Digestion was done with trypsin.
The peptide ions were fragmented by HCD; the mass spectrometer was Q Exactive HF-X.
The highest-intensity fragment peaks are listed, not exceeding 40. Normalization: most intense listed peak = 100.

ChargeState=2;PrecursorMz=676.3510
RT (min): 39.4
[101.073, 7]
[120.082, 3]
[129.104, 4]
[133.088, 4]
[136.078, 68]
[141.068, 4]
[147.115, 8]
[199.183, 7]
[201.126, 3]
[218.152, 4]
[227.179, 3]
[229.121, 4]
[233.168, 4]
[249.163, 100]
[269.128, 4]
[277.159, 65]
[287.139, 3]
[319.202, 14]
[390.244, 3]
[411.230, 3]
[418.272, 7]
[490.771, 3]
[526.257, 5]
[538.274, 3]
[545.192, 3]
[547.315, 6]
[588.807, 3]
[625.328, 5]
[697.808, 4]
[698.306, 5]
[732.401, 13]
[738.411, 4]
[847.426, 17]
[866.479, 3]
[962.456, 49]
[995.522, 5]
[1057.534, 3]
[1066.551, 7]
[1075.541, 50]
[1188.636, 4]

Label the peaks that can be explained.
{"147.115": "y(1) +K", "218.152": "y(2) +A", "319.202": "y(3) +T", "418.272": "y(4) +V", "547.315": "y(5) +E", "732.401": "y(7) +GQ", "847.426": "y(8) +D", "962.456": "y(9) +D", "1075.541": "y(10) +I", "538.274": "y(10)^2", "1188.636": "y(11) +L", "277.159": "b(2) +YL", "390.244": "b(3) +I", "129.104": "y(1)-H2O", "201.126": "y(2)-NH3", "1057.534": "y(10)-H2O", "249.163": "a(2)", "199.183": "int LI-CO", "227.179": "int LI", "229.121": "int ID", "101.073": "imm Q", "136.078": "imm Y"}

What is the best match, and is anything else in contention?
YLIDDGQEVTAK 99%
Another precursor seems to contribute: GTQAEQIVDTYK [z=2] - b(3) 287.139, y(3) 411.230, y(4) 526.257, y(5) 625.328, y(6) 738.411, y(7) 866.479, y(8) 995.522, y(9) 1066.551